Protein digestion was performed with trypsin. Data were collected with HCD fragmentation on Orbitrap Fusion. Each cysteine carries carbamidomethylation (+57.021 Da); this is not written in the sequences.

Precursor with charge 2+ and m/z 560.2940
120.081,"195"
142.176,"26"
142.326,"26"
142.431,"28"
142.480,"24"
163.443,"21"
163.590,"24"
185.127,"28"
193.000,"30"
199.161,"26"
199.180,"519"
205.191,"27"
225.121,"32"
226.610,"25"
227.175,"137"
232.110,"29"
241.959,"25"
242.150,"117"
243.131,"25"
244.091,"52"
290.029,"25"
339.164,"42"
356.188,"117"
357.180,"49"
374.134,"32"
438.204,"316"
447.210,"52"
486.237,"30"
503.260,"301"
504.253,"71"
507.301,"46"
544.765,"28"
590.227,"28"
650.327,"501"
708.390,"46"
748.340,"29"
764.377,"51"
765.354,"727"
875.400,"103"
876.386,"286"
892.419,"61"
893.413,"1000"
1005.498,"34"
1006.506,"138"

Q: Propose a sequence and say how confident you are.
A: LLQDFFNGR(+10.01) (very strong, 99%)

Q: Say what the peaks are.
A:
Imm-F 120.081
y1 185.127
a2 199.180
y2-17 225.121
b2 227.175
y2 242.150
int. QD 244.091
y3-17 339.164
y3 356.188
y7-18^2 438.204
y7^2 447.210
y4-17 486.237
y4 503.260
y5 650.327
y6 765.354
y7-18 875.400
y7-17 876.386
y7 893.413
y8 1006.506